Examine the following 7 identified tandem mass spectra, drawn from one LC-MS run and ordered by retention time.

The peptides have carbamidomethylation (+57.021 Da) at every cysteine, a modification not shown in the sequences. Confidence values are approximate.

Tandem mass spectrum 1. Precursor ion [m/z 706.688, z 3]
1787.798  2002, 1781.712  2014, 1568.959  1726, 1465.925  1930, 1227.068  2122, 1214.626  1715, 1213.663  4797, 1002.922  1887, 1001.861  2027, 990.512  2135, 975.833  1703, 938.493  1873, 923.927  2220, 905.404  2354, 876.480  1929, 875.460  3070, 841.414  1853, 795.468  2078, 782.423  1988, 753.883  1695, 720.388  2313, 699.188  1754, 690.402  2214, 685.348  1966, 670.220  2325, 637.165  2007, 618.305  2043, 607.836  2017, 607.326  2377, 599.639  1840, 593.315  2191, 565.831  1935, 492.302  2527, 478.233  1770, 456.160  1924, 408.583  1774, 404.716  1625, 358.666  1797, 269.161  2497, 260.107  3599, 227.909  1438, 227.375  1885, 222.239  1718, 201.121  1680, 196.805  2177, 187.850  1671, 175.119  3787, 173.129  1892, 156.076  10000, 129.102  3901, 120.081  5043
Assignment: MQIM(+15.99)THFPGAISDKIYIH
Certainty: high
Peak annotations:
1787.798  2002 = unassigned, 1781.712  2014 = unassigned, 1568.959  1726 = unassigned, 1465.925  1930 = unassigned, 1227.068  2122 = unassigned, 1214.626  1715 = unassigned, 1213.663  4797 = y11, 1002.922  1887 = unassigned, 1001.861  2027 = unassigned, 990.512  2135 = unassigned, 975.833  1703 = unassigned, 938.493  1873 = unassigned, 923.927  2220 = unassigned, 905.404  2354 = b7, 876.480  1929 = unassigned, 875.460  3070 = y7, 841.414  1853 = unassigned, 795.468  2078 = unassigned, 782.423  1988 = unassigned, 753.883  1695 = unassigned, 720.388  2313 = unassigned, 699.188  1754 = unassigned, 690.402  2214 = unassigned, 685.348  1966 = unassigned, 670.220  2325 = unassigned, 637.165  2007 = unassigned, 618.305  2043 = unassigned, 607.836  2017 = unassigned, 607.326  2377 = y11^2, 599.639  1840 = unassigned, 593.315  2191 = unassigned, 565.831  1935 = unassigned, 492.302  2527 = unassigned, 478.233  1770 = unassigned, 456.160  1924 = unassigned, 408.583  1774 = unassigned, 404.716  1625 = unassigned, 358.666  1797 = unassigned, 269.161  2497 = y2, 260.107  3599 = b2, 227.909  1438 = unassigned, 227.375  1885 = unassigned, 222.239  1718 = unassigned, 201.121  1680 = unassigned, 196.805  2177 = unassigned, 187.850  1671 = unassigned, 175.119  3787 = unassigned, 173.129  1892 = unassigned, 156.076  10000 = y1, 129.102  3901 = unassigned, 120.081  5043 = imm(F)

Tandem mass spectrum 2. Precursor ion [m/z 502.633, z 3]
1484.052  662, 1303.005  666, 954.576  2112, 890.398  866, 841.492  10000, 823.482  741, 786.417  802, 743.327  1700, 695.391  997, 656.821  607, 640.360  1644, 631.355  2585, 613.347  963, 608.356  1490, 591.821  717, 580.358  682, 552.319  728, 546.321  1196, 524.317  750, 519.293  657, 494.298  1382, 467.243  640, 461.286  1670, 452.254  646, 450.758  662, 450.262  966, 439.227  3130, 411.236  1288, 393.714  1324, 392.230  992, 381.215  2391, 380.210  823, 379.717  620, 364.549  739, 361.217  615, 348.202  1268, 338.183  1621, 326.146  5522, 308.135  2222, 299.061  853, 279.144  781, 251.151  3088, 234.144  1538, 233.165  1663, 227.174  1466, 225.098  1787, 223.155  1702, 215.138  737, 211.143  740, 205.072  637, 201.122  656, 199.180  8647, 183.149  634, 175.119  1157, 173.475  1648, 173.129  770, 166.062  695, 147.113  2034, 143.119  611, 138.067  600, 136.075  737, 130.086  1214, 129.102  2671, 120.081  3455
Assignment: LITSHLPIHLFSK
Certainty: very high
Peak annotations:
1484.052  662 = unassigned, 1303.005  666 = unassigned, 954.576  2112 = y8, 890.398  866 = unassigned, 841.492  10000 = y7, 823.482  741 = y7-H2O, 786.417  802 = unassigned, 743.327  1700 = unassigned, 695.391  997 = int(PIHLFS), 656.821  607 = unassigned, 640.360  1644 = y11^2, 631.355  2585 = y5, 613.347  963 = y5-H2O, 608.356  1490 = int(PIHLF), 591.821  717 = unassigned, 580.358  682 = unassigned, 552.319  728 = unassigned, 546.321  1196 = y9^2, 524.317  750 = unassigned, 519.293  657 = unassigned, 494.298  1382 = y4, 467.243  640 = unassigned, 461.286  1670 = int(HLPI), 452.254  646 = unassigned, 450.758  662 = unassigned, 450.262  966 = unassigned, 439.227  3130 = int(ITSH), 411.236  1288 = unassigned, 393.714  1324 = unassigned, 392.230  992 = unassigned, 381.215  2391 = y3, 380.210  823 = unassigned, 379.717  620 = unassigned, 364.549  739 = unassigned, 361.217  615 = unassigned, 348.202  1268 = int(HLP), 338.183  1621 = int(SHL), 326.146  5522 = int(TSH), 308.135  2222 = int(TSH-H2O), 299.061  853 = unassigned, 279.144  781 = unassigned, 251.151  3088 = int(HL), 234.144  1538 = y2, 233.165  1663 = unassigned, 227.174  1466 = b2, 225.098  1787 = int(SH), 223.155  1702 = int(HL-CO), 215.138  737 = int(IT), 211.143  740 = int(LP), 205.072  637 = unassigned, 201.122  656 = unassigned, 199.180  8647 = a2, 183.149  634 = int(LP-CO), 175.119  1157 = unassigned, 173.475  1648 = unassigned, 173.129  770 = unassigned, 166.062  695 = unassigned, 147.113  2034 = y1, 143.119  611 = unassigned, 138.067  600 = unassigned, 136.075  737 = unassigned, 130.086  1214 = y1-NH3, 129.102  2671 = y1-H2O, 120.081  3455 = imm(F)

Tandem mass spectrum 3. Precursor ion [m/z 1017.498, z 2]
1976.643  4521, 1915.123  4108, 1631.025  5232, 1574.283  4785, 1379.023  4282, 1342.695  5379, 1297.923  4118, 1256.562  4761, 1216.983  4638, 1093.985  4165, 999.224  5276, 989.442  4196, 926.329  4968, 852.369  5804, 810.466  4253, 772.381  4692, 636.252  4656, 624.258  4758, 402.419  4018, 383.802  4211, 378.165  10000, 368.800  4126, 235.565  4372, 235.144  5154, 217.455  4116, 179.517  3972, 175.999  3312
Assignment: YVDLGPTSLVHEVTCDTK
Certainty: high
Peak annotations:
1976.643  4521 = unassigned, 1915.123  4108 = unassigned, 1631.025  5232 = unassigned, 1574.283  4785 = unassigned, 1379.023  4282 = unassigned, 1342.695  5379 = unassigned, 1297.923  4118 = unassigned, 1256.562  4761 = unassigned, 1216.983  4638 = unassigned, 1093.985  4165 = unassigned, 999.224  5276 = unassigned, 989.442  4196 = y8, 926.329  4968 = unassigned, 852.369  5804 = y7, 810.466  4253 = unassigned, 772.381  4692 = y14^2, 636.252  4656 = unassigned, 624.258  4758 = y5, 402.419  4018 = unassigned, 383.802  4211 = unassigned, 378.165  10000 = b3, 368.800  4126 = unassigned, 235.565  4372 = unassigned, 235.144  5154 = a2, 217.455  4116 = unassigned, 179.517  3972 = unassigned, 175.999  3312 = unassigned

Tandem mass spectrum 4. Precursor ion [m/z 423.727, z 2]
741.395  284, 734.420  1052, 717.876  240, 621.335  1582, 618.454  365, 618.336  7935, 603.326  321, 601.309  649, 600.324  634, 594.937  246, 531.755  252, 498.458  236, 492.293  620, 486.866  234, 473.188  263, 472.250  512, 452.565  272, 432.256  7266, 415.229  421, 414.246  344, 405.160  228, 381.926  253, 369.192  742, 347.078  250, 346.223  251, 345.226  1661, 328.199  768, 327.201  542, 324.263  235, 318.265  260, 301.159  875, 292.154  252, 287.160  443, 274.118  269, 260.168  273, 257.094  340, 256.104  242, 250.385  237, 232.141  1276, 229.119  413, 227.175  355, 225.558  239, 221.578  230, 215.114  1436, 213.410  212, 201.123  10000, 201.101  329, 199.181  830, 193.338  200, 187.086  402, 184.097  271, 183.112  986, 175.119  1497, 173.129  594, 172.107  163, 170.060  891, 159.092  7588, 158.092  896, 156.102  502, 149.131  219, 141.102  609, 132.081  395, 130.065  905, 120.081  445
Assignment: DLWSLGR
Certainty: very high
Peak annotations:
741.395  284 = unassigned, 734.420  1052 = unassigned, 717.876  240 = unassigned, 621.335  1582 = unassigned, 618.454  365 = unassigned, 618.336  7935 = y5, 603.326  321 = unassigned, 601.309  649 = y5-NH3, 600.324  634 = y5-H2O, 594.937  246 = unassigned, 531.755  252 = unassigned, 498.458  236 = unassigned, 492.293  620 = unassigned, 486.866  234 = unassigned, 473.188  263 = unassigned, 472.250  512 = unassigned, 452.565  272 = unassigned, 432.256  7266 = y4, 415.229  421 = y4-NH3, 414.246  344 = y4-H2O, 405.160  228 = unassigned, 381.926  253 = unassigned, 369.192  742 = unassigned, 347.078  250 = unassigned, 346.223  251 = unassigned, 345.226  1661 = y3, 328.199  768 = y3-NH3, 327.201  542 = unassigned, 324.263  235 = unassigned, 318.265  260 = unassigned, 301.159  875 = y5-NH3^2, 292.154  252 = unassigned, 287.160  443 = unassigned, 274.118  269 = int(WS), 260.168  273 = unassigned, 257.094  340 = unassigned, 256.104  242 = unassigned, 250.385  237 = unassigned, 232.141  1276 = y2, 229.119  413 = b2, 227.175  355 = unassigned, 225.558  239 = unassigned, 221.578  230 = unassigned, 215.114  1436 = y2-NH3, 213.410  212 = unassigned, 201.123  10000 = a2, 201.101  329 = unassigned, 199.181  830 = unassigned, 193.338  200 = unassigned, 187.086  402 = unassigned, 184.097  271 = unassigned, 183.112  986 = unassigned, 175.119  1497 = y1, 173.129  594 = unassigned, 172.107  163 = unassigned, 170.060  891 = unassigned, 159.092  7588 = imm(W), 158.092  896 = y1-NH3, 156.102  502 = unassigned, 149.131  219 = unassigned, 141.102  609 = unassigned, 132.081  395 = unassigned, 130.065  905 = unassigned, 120.081  445 = unassigned

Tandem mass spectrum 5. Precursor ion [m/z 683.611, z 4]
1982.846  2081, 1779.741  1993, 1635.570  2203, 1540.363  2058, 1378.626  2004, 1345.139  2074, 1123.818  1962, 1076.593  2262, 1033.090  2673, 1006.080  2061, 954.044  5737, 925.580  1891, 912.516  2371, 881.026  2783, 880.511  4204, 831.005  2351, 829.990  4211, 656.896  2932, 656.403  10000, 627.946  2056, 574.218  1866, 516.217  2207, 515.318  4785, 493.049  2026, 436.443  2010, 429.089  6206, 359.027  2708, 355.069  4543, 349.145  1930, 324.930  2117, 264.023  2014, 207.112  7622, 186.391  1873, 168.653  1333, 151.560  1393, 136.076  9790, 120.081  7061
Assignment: AYGGSGSSSAFTSFLPPRPLVHPLTGK
Certainty: high
Peak annotations:
1982.846  2081 = unassigned, 1779.741  1993 = unassigned, 1635.570  2203 = unassigned, 1540.363  2058 = unassigned, 1378.626  2004 = unassigned, 1345.139  2074 = unassigned, 1123.818  1962 = unassigned, 1076.593  2262 = y20^2, 1033.090  2673 = y19^2, 1006.080  2061 = unassigned, 954.044  5737 = y17^2, 925.580  1891 = unassigned, 912.516  2371 = unassigned, 881.026  2783 = unassigned, 880.511  4204 = y16^2, 831.005  2351 = unassigned, 829.990  4211 = y15^2, 656.896  2932 = unassigned, 656.403  10000 = y12^2, 627.946  2056 = unassigned, 574.218  1866 = unassigned, 516.217  2207 = unassigned, 515.318  4785 = y5, 493.049  2026 = unassigned, 436.443  2010 = unassigned, 429.089  6206 = unassigned, 359.027  2708 = unassigned, 355.069  4543 = unassigned, 349.145  1930 = b4, 324.930  2117 = unassigned, 264.023  2014 = unassigned, 207.112  7622 = a2, 186.391  1873 = unassigned, 168.653  1333 = unassigned, 151.560  1393 = unassigned, 136.076  9790 = imm(Y), 120.081  7061 = imm(F)

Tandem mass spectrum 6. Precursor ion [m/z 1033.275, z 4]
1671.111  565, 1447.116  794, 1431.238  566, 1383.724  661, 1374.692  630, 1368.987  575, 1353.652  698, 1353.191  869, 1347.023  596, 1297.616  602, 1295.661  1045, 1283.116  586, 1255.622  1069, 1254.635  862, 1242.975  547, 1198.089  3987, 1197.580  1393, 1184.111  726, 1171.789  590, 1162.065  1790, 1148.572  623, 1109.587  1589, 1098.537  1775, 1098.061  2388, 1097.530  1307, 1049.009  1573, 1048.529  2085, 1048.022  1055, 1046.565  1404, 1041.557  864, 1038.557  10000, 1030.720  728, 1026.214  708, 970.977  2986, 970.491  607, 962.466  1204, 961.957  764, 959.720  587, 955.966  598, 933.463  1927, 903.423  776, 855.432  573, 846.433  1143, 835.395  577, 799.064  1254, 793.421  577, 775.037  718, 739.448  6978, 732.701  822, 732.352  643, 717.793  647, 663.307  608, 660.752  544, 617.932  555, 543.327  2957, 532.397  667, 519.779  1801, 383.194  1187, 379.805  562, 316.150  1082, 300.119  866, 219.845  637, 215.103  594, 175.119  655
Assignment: LLAENIHCFYLGHSSPTPGVEALGASLDAAPSDPVPASLR
Certainty: high
Peak annotations:
1671.111  565 = unassigned, 1447.116  794 = unassigned, 1431.238  566 = unassigned, 1383.724  661 = unassigned, 1374.692  630 = b11, 1368.987  575 = unassigned, 1353.652  698 = unassigned, 1353.191  869 = unassigned, 1347.023  596 = unassigned, 1297.616  602 = unassigned, 1295.661  1045 = y13, 1283.116  586 = unassigned, 1255.622  1069 = unassigned, 1254.635  862 = unassigned, 1242.975  547 = unassigned, 1198.089  3987 = unassigned, 1197.580  1393 = b22^2, 1184.111  726 = unassigned, 1171.789  590 = unassigned, 1162.065  1790 = b21^2, 1148.572  623 = unassigned, 1109.587  1589 = y11, 1098.537  1775 = b9, 1098.061  2388 = unassigned, 1097.530  1307 = b20^2, 1049.009  1573 = unassigned, 1048.529  2085 = b19^2 iso1, 1048.022  1055 = b19^2, 1046.565  1404 = unassigned, 1041.557  864 = unassigned, 1038.557  10000 = y10, 1030.720  728 = unassigned, 1026.214  708 = unassigned, 970.977  2986 = b17^2, 970.491  607 = unassigned, 962.466  1204 = b17-NH3^2, 961.957  764 = b17-H2O^2, 959.720  587 = unassigned, 955.966  598 = unassigned, 933.463  1927 = b8-H2O, 903.423  776 = unassigned, 855.432  573 = b24^3, 846.433  1143 = unassigned, 835.395  577 = unassigned, 799.064  1254 = unassigned, 793.421  577 = unassigned, 775.037  718 = b21^3, 739.448  6978 = y7, 732.701  822 = unassigned, 732.352  643 = unassigned, 717.793  647 = unassigned, 663.307  608 = unassigned, 660.752  544 = unassigned, 617.932  555 = unassigned, 543.327  2957 = y5, 532.397  667 = unassigned, 519.779  1801 = y10^2, 383.194  1187 = int(SPTP), 379.805  562 = unassigned, 316.150  1082 = int(SLD), 300.119  866 = int(PSD), 219.845  637 = unassigned, 215.103  594 = unassigned, 175.119  655 = y1

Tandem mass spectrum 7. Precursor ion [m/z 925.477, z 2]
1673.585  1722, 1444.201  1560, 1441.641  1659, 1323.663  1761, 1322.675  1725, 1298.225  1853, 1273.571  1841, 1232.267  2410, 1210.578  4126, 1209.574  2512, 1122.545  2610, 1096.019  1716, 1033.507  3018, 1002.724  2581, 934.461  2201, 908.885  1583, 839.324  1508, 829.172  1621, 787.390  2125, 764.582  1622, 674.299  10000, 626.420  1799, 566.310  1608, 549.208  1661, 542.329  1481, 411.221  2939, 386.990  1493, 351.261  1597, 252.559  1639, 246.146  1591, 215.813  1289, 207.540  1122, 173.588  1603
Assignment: VSVLELSSTFLPQCNR
Certainty: high
Peak annotations:
1673.585  1722 = unassigned, 1444.201  1560 = unassigned, 1441.641  1659 = unassigned, 1323.663  1761 = unassigned, 1322.675  1725 = y11, 1298.225  1853 = unassigned, 1273.571  1841 = unassigned, 1232.267  2410 = unassigned, 1210.578  4126 = unassigned, 1209.574  2512 = y10, 1122.545  2610 = y9, 1096.019  1716 = unassigned, 1033.507  3018 = unassigned, 1002.724  2581 = unassigned, 934.461  2201 = y7, 908.885  1583 = unassigned, 839.324  1508 = unassigned, 829.172  1621 = unassigned, 787.390  2125 = y6, 764.582  1622 = unassigned, 674.299  10000 = y5, 626.420  1799 = unassigned, 566.310  1608 = unassigned, 549.208  1661 = unassigned, 542.329  1481 = unassigned, 411.221  2939 = unassigned, 386.990  1493 = unassigned, 351.261  1597 = unassigned, 252.559  1639 = unassigned, 246.146  1591 = unassigned, 215.813  1289 = unassigned, 207.540  1122 = unassigned, 173.588  1603 = unassigned

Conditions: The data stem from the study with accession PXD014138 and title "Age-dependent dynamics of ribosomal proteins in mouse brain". The biological source of the sample is Mus musculus. Sample details: strain: CD-1 IGS. The digesting enzyme was trypsin. Spectra were acquired on Orbitrap Fusion.